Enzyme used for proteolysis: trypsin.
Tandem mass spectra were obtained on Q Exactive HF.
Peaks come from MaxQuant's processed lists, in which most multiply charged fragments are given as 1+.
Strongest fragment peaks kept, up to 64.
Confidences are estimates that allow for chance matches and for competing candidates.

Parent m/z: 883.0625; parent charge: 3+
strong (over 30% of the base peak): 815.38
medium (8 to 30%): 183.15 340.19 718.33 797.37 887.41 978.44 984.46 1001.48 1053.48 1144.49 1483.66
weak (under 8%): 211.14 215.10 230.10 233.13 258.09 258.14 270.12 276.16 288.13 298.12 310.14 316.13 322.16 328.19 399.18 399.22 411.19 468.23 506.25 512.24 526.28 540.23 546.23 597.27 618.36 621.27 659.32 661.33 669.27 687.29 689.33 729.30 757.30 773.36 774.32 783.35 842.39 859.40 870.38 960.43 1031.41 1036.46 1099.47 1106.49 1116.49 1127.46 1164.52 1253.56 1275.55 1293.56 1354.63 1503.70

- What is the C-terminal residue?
  It is lysine (K).

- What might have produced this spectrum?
  IPDWFGGNPC(+57.02)PIEWYPPDTEEK [confident, 99%]

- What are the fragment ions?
  815.38 -> y7, 887.41 -> b8, 1144.49 -> b10, 978.44 -> y8, 183.15 -> a2, 340.19 -> internal PIE, 718.33 -> y6, 1483.66 -> b13, 797.37 -> y7-H2O, 984.46 -> b9, 1293.56 -> y10, 1164.52 -> y9, 211.14 -> b2, 669.27 -> internal PPDTEE, 506.25 -> y4, 1503.70 -> y12, 540.23 -> internal PPDTE, 870.38 -> b8-NH3, 258.09 -> internal PC(+57.02), 1127.46 -> b10-NH3, 597.27 -> internal PC(+57.02)PIE, 621.27 -> y5, 1354.63 -> b12, 230.10 -> internal PC(+57.02)-CO, 659.32 -> b5, 316.13 -> internal EW, 546.23 -> internal PDWF, 468.23 -> internal PC(+57.02)PI, 1275.55 -> y10-H2O, 411.19 -> internal PPDT, 298.12 -> internal EW-H2O, 1116.49 -> a10, 773.36 -> b7, 310.14 -> internal PPD, 276.16 -> y2, 689.33 -> internal PIEWY, 783.35 -> internal PC(+57.02)PIEW, 960.43 -> y8-H2O, 288.13 -> internal EW-CO, 258.14 -> y2-H2O